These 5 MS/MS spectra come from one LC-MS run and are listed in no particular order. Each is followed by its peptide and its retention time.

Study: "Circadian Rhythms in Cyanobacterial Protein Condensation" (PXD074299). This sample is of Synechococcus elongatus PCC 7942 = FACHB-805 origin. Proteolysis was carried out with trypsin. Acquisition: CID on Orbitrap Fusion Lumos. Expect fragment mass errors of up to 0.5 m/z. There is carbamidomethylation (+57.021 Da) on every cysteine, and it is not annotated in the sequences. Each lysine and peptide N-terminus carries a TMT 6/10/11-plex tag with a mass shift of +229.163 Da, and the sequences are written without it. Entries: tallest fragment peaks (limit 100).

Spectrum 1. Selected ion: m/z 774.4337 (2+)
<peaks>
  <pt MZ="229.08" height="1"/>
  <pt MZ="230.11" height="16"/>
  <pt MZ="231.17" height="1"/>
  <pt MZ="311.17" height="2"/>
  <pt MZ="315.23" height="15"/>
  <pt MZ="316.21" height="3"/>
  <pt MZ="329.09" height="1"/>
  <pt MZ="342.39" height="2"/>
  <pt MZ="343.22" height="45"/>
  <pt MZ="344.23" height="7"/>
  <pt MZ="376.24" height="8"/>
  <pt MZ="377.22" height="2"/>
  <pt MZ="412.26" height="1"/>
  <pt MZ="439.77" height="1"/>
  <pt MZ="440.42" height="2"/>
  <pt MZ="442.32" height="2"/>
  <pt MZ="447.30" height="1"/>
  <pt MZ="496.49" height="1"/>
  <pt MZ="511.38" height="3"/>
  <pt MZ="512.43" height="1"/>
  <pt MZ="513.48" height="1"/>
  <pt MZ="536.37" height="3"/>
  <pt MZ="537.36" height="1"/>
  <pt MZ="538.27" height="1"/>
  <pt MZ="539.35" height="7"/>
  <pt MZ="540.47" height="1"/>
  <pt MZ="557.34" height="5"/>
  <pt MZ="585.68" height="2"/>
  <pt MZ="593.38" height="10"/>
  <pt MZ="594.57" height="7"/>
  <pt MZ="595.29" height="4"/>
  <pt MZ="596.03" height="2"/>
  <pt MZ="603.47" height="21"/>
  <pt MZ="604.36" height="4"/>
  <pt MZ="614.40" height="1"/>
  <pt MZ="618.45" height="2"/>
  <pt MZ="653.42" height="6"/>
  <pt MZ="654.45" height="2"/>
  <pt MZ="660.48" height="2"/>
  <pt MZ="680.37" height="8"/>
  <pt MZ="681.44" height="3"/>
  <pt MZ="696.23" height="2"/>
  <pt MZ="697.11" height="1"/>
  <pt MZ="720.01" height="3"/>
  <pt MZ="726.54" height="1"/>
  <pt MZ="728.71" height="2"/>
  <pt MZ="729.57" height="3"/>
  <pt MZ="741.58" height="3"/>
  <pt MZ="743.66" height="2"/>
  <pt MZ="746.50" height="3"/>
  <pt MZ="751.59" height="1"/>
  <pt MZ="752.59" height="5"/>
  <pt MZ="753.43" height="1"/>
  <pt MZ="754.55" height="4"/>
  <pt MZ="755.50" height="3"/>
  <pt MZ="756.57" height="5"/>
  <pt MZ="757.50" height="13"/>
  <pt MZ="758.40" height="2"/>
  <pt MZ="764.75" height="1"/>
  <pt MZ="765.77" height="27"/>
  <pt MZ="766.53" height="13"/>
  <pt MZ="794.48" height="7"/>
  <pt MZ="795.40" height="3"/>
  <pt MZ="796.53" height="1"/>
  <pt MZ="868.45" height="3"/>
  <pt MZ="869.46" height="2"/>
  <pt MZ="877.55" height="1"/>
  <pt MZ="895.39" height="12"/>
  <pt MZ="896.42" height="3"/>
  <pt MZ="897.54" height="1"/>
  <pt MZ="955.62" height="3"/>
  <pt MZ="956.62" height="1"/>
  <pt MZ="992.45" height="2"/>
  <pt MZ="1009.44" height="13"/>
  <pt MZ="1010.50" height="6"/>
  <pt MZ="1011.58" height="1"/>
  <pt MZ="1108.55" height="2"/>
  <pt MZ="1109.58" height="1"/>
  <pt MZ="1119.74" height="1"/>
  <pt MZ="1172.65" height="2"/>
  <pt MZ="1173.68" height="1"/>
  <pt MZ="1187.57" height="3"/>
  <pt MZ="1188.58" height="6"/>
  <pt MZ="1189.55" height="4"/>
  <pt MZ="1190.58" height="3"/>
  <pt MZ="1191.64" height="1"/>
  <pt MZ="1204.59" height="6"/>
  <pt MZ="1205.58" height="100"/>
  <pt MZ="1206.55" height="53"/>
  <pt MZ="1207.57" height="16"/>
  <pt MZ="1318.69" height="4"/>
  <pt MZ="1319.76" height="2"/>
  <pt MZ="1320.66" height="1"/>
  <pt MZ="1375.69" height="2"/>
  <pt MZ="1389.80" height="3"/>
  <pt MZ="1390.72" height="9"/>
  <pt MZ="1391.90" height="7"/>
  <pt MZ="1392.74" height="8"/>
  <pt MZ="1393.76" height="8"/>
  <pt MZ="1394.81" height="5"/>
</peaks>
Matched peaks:
- y(1)+ +K, 376.24
- y(2)+ +C, 536.37
- y(3)+ +G, 593.38
- y(4)+ +S, 680.37
- y(5)+ +N, 794.48
- y(6)+ +T, 895.39
- y(7)+ +N, 1009.44
- y(8)+ +V, 1108.55
- y(9)+ +P, 1205.58
- y(9)++, 603.47
- b(1)+ +L, 343.22
- b(3)+ +PV, 539.35
- b(4)+ +N, 653.42
- b(5)+ +T, 754.55
- b(6)+ +N, 868.45
- b(7)+ +S, 955.62
- b(9)+ +GC, 1172.65
- y(7)-NH3+, 992.45
- y(9)-H2O+, 1187.57
- y(9)-NH3+, 1188.58
- a(1)+, 315.23
- a(3)+, 511.38
- y(1)+ isotope, 377.22
- y(2)+ isotope, 537.36
- b(3)+ isotope, 540.47
- b(4)+ isotope, 654.45
- y(4)+ isotope, 681.44
- y(5)+ isotope, 795.40
- b(6)+ isotope, 869.46
- y(6)+ isotope, 896.42
- b(7)+ isotope, 956.62
- y(7)+ isotope, 1010.50
- y(8)+ isotope, 1109.58
- b(9)+ isotope, 1173.68
- y(9)-NH3+ isotope, 1189.55
- y(9)+ isotope, 1206.55
Peptide: LPVNTNSGCK
Reliability: very high, 99%
tR = 61.4 min

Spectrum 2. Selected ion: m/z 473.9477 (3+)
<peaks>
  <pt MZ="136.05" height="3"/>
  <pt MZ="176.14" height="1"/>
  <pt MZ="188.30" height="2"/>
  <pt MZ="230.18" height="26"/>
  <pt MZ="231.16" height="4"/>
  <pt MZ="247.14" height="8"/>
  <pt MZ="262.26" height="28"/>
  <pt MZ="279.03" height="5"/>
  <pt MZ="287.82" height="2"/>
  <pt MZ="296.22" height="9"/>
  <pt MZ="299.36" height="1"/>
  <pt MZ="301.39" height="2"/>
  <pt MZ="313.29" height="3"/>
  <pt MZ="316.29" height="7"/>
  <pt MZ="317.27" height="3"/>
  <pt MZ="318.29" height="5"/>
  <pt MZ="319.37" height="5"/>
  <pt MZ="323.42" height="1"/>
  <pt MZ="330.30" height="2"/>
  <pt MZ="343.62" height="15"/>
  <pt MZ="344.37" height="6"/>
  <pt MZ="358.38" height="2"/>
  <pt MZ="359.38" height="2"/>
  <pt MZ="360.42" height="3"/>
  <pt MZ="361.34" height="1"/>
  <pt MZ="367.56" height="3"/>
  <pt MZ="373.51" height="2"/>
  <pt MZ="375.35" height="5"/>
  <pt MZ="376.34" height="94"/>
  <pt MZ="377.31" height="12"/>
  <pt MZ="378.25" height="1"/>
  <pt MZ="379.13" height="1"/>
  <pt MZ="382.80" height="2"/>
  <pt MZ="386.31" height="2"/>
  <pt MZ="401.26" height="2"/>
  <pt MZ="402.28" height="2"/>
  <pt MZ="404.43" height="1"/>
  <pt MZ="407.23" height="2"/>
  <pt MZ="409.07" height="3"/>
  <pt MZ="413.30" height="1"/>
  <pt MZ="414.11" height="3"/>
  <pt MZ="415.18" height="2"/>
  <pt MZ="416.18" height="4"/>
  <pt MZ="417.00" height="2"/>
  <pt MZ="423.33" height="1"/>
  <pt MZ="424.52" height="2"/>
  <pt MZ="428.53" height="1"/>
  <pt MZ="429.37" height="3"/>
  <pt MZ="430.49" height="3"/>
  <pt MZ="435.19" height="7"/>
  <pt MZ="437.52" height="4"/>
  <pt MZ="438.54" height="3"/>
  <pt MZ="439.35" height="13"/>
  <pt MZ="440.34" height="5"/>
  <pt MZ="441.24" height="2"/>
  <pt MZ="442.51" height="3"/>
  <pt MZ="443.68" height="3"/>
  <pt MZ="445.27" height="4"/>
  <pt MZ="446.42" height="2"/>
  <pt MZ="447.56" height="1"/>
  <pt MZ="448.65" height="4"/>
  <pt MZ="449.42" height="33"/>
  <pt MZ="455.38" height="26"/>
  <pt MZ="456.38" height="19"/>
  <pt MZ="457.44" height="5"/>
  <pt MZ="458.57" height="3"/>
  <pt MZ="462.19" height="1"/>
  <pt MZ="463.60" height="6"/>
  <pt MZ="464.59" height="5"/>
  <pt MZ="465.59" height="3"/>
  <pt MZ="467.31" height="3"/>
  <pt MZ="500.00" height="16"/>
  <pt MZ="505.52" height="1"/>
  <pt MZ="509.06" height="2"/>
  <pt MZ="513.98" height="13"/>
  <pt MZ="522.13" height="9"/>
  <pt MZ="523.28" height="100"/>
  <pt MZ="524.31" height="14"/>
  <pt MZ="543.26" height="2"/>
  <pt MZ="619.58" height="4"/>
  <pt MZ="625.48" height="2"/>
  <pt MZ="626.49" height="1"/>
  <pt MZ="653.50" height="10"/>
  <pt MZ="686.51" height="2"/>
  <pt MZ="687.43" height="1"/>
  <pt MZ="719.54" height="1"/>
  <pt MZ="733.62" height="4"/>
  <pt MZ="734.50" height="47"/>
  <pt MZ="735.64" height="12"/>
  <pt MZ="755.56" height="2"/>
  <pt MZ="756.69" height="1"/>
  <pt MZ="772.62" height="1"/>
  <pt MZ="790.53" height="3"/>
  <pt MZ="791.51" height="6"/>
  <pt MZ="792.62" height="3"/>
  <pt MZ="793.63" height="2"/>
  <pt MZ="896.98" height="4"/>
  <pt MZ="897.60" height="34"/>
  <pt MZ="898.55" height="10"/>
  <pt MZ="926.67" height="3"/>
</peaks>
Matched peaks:
- y(1)+ +K, 376.34
- y(2)++ +F, 262.26
- y(3)+ +Y, 686.51
- y(4)++ +D, 401.26
- b(3)+ +LLY, 619.58
- b(4)+ +D, 734.50
- b(5)+ +Y, 897.60
- b(5)++, 449.42
- b(2)-NH3+, 439.35
- b(6)-H2O++, 513.98
- y(2)+ or b(6)++, 523.28
- immonium Y, 136.05
- y(1)+ isotope, 377.31
- y(3)+ isotope, 687.43
- b(4)+ isotope, 735.64
- b(5)+ isotope, 898.55
Peptide: LLYDYFK
Reliability: very high, 99%
tR = 88.3 min

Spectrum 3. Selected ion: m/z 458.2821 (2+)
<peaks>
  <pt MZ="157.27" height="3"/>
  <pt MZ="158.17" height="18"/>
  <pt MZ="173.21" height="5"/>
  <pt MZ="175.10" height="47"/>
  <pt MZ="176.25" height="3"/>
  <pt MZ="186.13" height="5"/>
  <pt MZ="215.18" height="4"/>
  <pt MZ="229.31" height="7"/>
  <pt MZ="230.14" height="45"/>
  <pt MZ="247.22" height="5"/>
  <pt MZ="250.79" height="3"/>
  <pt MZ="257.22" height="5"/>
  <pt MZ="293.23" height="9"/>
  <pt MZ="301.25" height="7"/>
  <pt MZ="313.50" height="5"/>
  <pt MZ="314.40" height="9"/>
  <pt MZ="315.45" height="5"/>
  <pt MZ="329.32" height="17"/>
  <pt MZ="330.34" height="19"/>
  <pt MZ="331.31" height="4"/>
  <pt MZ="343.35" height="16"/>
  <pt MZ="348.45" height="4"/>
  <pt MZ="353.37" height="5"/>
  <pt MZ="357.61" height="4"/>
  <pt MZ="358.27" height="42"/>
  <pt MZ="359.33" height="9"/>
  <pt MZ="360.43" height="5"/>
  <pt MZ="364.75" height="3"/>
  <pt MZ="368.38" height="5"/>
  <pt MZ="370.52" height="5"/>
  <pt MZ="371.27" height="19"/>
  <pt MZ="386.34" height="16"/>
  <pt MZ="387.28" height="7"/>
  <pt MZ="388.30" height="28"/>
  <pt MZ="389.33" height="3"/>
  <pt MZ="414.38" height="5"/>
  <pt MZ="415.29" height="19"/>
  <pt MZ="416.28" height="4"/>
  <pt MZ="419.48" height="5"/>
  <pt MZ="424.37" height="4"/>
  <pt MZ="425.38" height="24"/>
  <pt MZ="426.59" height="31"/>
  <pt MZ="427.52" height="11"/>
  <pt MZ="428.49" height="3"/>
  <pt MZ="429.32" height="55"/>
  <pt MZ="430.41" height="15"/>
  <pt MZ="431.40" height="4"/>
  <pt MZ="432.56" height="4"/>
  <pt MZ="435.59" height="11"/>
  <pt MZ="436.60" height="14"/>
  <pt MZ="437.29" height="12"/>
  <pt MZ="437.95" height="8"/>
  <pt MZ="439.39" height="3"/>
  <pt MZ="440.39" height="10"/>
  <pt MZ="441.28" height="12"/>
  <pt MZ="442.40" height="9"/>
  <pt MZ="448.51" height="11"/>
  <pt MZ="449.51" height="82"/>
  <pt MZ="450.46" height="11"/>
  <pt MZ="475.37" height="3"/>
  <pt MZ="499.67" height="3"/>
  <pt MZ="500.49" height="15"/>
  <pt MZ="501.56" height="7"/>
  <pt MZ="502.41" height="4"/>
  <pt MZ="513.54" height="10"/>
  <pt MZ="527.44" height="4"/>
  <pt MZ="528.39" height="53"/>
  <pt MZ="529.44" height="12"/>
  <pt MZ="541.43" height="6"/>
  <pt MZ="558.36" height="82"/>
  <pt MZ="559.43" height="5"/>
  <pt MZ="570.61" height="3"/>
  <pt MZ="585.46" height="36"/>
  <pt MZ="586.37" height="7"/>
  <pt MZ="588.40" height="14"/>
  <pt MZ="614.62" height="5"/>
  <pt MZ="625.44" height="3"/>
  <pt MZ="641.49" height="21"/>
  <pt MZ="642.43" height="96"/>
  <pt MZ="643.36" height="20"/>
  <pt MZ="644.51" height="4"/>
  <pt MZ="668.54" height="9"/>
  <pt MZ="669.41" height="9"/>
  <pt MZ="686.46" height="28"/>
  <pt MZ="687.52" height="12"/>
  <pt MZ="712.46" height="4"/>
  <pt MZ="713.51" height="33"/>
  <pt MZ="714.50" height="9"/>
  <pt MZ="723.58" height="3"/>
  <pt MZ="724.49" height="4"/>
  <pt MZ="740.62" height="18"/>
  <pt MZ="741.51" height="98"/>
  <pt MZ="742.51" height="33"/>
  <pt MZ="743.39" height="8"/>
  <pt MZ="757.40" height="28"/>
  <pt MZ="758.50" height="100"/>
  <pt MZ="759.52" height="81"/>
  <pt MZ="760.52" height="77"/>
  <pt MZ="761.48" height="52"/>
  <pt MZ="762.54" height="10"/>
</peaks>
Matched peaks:
- y(1)+ +R, 175.10
- y(3)+ +GV, 331.31
- y(4)+ +G, 388.30
- y(6)+ +GI, 558.36
- b(1)+ +Q, 358.27
- b(2)+ +G, 415.29
- b(3)+ +I, 528.39
- b(4)+ +G, 585.46
- b(5)+ +G, 642.43
- b(6)+ +V, 741.51
- y(1)-NH3+, 158.17
- y(2)-NH3+, 257.22
- y(4)-NH3+, 371.27
- b(5)-NH3+, 625.44
- b(6)-H2O+, 723.58
- b(6)-NH3+, 724.49
- a(1)+, 330.34
- parent-H2O++, 449.51
- b(1)+ isotope, 359.33
- y(4)+ isotope, 389.33
- b(2)+ isotope, 416.28
- b(3)+ isotope, 529.44
- y(6)+ isotope, 559.43
- b(4)+ isotope, 586.37
- b(5)+ isotope, 643.36
- b(6)+ isotope, 742.51
Peptide: QGIGGVR
Reliability: very high, 99%
tR = 54.4 min

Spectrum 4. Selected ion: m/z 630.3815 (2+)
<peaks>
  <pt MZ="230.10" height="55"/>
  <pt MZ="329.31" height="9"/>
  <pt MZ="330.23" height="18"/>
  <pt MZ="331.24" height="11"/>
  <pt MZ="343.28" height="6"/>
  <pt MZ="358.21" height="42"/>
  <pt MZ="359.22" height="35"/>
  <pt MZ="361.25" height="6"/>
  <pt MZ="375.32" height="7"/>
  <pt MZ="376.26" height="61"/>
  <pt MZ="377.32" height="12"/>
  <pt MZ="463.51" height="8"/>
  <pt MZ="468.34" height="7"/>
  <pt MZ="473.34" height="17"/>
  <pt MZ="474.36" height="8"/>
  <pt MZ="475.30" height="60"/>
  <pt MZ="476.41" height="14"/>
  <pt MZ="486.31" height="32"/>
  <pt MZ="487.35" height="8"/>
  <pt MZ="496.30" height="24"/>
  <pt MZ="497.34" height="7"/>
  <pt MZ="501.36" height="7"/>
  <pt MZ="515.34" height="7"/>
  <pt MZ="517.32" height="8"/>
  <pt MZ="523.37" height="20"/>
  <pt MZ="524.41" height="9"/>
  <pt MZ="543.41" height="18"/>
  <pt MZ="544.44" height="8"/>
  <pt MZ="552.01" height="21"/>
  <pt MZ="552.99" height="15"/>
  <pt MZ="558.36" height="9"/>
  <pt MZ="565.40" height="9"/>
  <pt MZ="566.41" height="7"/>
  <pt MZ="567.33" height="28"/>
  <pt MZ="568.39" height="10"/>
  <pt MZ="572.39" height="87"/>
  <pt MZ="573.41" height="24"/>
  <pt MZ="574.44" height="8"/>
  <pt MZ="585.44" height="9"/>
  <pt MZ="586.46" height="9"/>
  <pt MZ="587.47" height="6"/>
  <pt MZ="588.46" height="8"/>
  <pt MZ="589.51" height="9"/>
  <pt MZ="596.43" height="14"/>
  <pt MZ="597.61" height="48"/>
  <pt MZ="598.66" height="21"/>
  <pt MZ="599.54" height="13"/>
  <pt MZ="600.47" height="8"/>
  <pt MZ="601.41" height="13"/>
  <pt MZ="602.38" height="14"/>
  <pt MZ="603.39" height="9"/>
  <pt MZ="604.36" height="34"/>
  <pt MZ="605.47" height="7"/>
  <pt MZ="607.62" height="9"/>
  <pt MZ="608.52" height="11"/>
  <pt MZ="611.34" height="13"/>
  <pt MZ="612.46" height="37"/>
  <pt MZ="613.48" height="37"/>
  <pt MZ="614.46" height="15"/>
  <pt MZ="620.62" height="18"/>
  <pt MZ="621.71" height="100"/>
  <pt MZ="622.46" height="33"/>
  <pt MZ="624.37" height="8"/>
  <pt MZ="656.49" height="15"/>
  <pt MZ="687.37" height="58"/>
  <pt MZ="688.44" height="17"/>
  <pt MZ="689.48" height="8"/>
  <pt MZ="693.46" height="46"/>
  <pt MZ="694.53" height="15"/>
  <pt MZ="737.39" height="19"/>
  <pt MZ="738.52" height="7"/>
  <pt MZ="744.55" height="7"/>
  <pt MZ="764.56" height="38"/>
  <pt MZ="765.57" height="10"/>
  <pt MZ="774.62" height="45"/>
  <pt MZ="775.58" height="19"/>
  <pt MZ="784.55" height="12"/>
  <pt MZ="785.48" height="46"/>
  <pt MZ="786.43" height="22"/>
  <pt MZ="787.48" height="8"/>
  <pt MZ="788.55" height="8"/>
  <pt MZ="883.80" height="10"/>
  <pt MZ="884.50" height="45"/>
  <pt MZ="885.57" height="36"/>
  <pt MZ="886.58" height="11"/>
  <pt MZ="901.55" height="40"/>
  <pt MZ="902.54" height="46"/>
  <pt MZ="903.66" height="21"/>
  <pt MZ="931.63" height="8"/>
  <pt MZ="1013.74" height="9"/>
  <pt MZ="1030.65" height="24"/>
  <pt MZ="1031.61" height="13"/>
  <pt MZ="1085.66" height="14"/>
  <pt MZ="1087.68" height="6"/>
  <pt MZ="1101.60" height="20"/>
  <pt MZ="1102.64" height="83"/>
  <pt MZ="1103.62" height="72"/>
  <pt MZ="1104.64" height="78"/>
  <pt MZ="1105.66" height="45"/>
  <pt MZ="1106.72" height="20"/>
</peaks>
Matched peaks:
- y(1)+ +K, 376.26
- y(2)+ +F, 523.37
- y(4)+ +GI, 693.46
- y(5)+ +A, 764.56
- y(6)+ +H, 901.55
- b(2)+ +EH, 496.30
- b(3)+ +A, 567.33
- b(4)+ +G, 624.37
- b(5)+ +I, 737.39
- b(6)+ +F, 884.50
- y(1)-H2O+, 358.21
- a(2)+, 468.34
- parent-H2O++, 621.71
- y(1)+ isotope, 377.32
- b(2)+ isotope, 497.34
- y(2)+ isotope, 524.41
- b(3)+ isotope, 568.39
- y(4)+ isotope, 694.53
- b(5)+ isotope, 738.52
- y(5)+ isotope, 765.57
Peptide: EHAGIFK
Reliability: very high, 99%
tR = 60.1 min

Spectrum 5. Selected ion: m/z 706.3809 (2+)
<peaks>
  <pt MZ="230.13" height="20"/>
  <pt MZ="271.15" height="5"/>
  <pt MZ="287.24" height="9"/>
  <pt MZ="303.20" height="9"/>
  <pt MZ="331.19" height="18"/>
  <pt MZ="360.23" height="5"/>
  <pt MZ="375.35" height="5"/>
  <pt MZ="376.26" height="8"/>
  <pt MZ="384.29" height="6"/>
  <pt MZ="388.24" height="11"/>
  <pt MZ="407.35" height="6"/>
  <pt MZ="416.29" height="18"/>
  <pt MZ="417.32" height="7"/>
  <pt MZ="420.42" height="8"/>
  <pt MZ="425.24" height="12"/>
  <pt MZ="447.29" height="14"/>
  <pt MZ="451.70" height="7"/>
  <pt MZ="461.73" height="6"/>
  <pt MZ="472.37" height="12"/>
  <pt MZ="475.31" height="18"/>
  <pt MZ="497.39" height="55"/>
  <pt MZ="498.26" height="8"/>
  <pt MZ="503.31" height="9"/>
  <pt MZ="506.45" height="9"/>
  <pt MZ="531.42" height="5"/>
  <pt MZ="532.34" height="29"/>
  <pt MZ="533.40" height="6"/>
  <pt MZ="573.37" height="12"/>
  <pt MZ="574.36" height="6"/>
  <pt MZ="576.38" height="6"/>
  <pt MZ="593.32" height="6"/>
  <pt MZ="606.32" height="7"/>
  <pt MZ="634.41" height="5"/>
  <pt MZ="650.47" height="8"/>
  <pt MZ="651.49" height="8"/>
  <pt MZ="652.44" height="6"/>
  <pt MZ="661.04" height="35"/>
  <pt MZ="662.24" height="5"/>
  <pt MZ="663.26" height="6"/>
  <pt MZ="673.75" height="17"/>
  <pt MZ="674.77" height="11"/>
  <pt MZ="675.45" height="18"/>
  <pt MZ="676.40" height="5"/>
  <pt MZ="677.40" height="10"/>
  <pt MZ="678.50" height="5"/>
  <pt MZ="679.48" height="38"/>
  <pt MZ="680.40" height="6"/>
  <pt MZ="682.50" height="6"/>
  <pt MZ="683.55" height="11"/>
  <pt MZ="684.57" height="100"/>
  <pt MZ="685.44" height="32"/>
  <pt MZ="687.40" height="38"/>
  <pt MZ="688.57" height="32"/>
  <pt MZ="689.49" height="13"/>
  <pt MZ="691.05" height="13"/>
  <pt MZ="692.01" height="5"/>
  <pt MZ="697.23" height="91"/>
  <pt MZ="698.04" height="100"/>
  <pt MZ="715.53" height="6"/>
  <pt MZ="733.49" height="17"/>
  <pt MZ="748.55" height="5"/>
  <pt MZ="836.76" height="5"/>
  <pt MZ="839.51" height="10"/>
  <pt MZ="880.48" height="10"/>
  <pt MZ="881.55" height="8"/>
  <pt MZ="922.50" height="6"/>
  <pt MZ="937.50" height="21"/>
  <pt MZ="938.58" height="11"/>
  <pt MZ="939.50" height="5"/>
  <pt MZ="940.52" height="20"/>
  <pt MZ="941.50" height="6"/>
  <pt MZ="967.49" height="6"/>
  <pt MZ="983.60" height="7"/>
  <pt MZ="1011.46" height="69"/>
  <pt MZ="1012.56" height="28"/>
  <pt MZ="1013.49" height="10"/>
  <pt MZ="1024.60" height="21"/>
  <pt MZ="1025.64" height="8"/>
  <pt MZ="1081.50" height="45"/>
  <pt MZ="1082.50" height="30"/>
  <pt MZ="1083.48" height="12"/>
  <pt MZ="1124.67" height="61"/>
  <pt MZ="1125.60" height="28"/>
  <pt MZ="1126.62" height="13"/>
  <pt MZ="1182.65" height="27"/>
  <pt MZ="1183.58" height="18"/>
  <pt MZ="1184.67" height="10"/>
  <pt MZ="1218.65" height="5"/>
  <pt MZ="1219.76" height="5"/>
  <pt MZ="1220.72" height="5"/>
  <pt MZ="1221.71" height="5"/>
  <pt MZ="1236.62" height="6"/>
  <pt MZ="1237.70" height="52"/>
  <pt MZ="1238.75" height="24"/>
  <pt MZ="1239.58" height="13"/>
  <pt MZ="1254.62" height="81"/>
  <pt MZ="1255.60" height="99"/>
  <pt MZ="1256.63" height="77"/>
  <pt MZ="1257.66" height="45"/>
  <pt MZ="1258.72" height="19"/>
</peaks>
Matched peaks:
- y(4)+, 472.37
- y(5)+ +T, 573.37
- y(5)++, 287.24
- y(6)+ +C, 733.49
- y(7)+ +F, 880.48
- y(8)+ +G, 937.50
- y(9)+ +S, 1024.60
- y(10)+ +G, 1081.50
- b(1)+ +T, 331.19
- b(2)+ +G, 388.24
- b(3)+ +S, 475.31
- b(4)+ +G, 532.34
- b(5)+ +F, 679.48
- b(6)+ +C, 839.51
- b(7)+ +T, 940.52
- b(8)+ +A, 1011.46
- b(9)+ +I, 1124.67
- b(10)+ +I, 1237.70
- y(2)-NH3+, 271.15
- y(3)-NH3+, 384.29
- y(6)-H2O+, 715.53
- b(7)-H2O+, 922.50
- a(1)+, 303.20
- a(2)+, 360.23
- a(3)+, 447.29
- a(8)+, 983.60
- parent-H2O++, 697.23
- b(4)+ isotope, 533.40
- y(5)+ isotope, 574.36
- b(5)+ isotope, 680.40
- y(8)+ isotope, 938.58
- b(7)+ isotope, 941.50
- b(8)+ isotope, 1012.56
- y(9)+ isotope, 1025.64
- y(10)+ isotope, 1082.50
- b(9)+ isotope, 1125.60
- b(10)+ isotope, 1238.75
Peptide: TGSGFCTAIIR
Reliability: very high, 99%
tR = 67.3 min